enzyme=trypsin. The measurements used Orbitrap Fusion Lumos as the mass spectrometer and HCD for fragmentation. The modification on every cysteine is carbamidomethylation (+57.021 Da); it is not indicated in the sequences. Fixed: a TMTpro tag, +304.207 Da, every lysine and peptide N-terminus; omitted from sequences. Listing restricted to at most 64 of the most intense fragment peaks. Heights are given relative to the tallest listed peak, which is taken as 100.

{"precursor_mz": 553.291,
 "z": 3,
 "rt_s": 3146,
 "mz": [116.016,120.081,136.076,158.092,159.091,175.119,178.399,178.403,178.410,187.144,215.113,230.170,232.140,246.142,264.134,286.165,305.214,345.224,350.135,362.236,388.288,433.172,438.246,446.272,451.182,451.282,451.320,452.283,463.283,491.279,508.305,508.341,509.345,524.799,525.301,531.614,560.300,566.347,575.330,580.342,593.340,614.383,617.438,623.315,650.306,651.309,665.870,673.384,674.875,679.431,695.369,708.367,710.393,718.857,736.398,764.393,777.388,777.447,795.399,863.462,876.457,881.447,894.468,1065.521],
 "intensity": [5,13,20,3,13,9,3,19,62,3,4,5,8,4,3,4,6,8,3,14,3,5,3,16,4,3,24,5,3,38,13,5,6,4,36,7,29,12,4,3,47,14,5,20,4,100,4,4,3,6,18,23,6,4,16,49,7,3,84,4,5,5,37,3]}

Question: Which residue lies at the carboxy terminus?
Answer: That is arginine (R).

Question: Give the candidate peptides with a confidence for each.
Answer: GECIVSDFTIGR
Confidence: 99%

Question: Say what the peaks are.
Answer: 651.309 b3; 795.399 y7; 764.393 b4; 593.340 y5; 491.279 b2; 894.468 y8; 708.367 y6; 623.315 a3; 736.398 a4; 446.272 y4; 362.236 b1; 120.081 immonium F; 175.119 y1; 232.140 y2; 345.224 y3; 777.388 y7-H2O; 305.214 cleaved tag; 876.457 y8-H2O; 451.182 internal-SDFT; 863.462 b5; 215.113 y2-NH3; 575.330 y5-H2O; 158.092 y1-NH3; 350.135 internal-SDF; 1065.521 b7; 463.283 a2

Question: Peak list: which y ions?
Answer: y1, y2, y3, y4, y5, y6, y7 and y8.

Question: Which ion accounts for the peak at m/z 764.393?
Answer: The peak at m/z 764.393 is b4: the first 4 residues (GECI), charge 1+.

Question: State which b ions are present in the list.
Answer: b1, b2, b3, b4, b5 and b7.

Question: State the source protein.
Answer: Nuclear pore complex protein Nup98-Nup96 (NUP98, P52948), residues 758 to 769.